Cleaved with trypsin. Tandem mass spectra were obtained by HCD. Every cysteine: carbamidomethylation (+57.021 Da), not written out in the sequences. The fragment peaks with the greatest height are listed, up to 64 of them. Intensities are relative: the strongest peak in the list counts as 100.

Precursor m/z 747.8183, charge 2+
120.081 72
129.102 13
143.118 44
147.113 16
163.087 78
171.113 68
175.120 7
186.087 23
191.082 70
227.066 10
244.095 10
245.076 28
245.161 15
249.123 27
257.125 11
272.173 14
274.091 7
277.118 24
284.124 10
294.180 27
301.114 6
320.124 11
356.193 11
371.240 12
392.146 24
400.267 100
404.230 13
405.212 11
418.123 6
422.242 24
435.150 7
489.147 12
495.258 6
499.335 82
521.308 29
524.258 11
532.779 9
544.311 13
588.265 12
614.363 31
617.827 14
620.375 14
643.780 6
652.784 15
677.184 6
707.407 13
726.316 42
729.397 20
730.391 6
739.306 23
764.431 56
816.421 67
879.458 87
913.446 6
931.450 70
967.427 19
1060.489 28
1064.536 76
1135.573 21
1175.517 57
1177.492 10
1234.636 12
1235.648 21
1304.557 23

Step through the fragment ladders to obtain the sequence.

Since the precursor at m/z 747.8183 has charge 2+, its neutral mass is 1493.622 Da.

y-ion ladder, read starting at the C-terminus, from H2O plus a proton (19.018):
y1 147.113: +128.095 = K
y3 400.267: +253.154 = possibly P + R (order not shown)
y4 499.335: +99.068 = V
y5 614.363: +115.028 = D
y7 816.421: +202.058 = possibly A + M, or D + S (order not shown)
y8 931.450: +115.029 = D
y9 1060.489: +129.039 = E
y10 1175.517: +115.028 = D
y11 1304.557: +129.040 = E
Spacing between the final y ion and MH+: 190.07 = F with the terminal +43.01

For the b series, read from the N-terminus and start from a proton (1.007):
b1 191.082: +190.075 = F with the terminal +43.01
b2 320.124: +129.042 = E
b3 435.150: +115.026 = D

Together the steps give [+43.0058]-FEDED[202.058 Da]DV[253.154 Da]K, with each open stretch written as its mass.

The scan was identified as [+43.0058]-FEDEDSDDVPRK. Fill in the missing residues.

- SD: calculated 202.059, observed 202.058
- PR: calculated 253.154, observed 253.154
Peptide mass: 1493.627 Da (calculated).

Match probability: 99%
Ions assigned: y3+ (400.267) | y4+ (499.335) | a1+ (163.087) | imm(F) (120.081) | b1+ (191.082) | y8+ (931.450) | y7+ (816.421) | y10+ (1175.517) | y5+ (614.363) | int(ED) (245.076) | y9+ (1060.489) | y11+ (1304.557) | prec-NH3++ (739.306) | y1+ (147.113) | y11++ (652.784) | y1-H2O+ (129.102) | y10++ (588.265) | int(EDED) (489.147) | b2+ (320.124) | y6-H2O++ (356.193) | int(ED-H2O) (227.066) | b3+ (435.150) | y8-H2O+ (913.446) | y11-H2O++ (643.780)